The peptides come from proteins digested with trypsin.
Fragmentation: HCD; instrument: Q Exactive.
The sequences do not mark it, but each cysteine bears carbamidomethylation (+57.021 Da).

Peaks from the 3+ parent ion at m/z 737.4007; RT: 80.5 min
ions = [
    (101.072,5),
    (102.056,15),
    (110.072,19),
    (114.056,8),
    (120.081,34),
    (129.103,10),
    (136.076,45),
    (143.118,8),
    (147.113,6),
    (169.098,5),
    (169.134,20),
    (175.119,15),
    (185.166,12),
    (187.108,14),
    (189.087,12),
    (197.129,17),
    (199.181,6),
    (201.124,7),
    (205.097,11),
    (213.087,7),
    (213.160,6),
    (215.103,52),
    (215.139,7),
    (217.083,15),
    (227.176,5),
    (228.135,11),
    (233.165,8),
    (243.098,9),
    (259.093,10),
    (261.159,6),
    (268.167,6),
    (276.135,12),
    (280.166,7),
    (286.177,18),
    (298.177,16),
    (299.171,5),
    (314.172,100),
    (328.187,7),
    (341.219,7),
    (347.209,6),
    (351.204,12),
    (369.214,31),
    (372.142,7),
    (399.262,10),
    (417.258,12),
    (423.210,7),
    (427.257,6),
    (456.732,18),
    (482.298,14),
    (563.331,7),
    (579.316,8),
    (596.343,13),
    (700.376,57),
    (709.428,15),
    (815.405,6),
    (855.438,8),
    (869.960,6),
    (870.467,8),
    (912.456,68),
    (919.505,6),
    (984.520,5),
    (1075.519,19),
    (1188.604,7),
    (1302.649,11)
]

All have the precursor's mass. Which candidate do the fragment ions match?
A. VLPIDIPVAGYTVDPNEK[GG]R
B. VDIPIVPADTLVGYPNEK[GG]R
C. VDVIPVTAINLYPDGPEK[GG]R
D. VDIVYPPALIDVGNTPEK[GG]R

Result: C, VDVIPVTAINLYPDGPEK[GG]R. Match counts for b and y ions: 3 for A, 4 for B, 12 for C and 5 for D.

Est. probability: 99%
Matched peaks:
imm. E	102.056
imm. Y	136.076
int. PV-28	169.134
y1	175.119
int. VI-28	185.166
a2	187.108
int. PV	197.129
int. VT	201.124
int. PD	213.087
int. VI	213.160
b2	215.103
int. IN	228.135
int. PVT-18	280.166
a3	286.177
int. PVT	298.177
int. AIN	299.171
b3	314.172
int. DVI	328.187
int. INL	341.219
int. PVTA	369.214
a4	399.262
y2	417.258
b4	427.257
y7^2+	456.732
int. PVTAI	482.298
int. PVTAIN	596.343
y5	700.376
y6	815.405
y7	912.456
y8	1075.519
y9	1188.604
y10	1302.649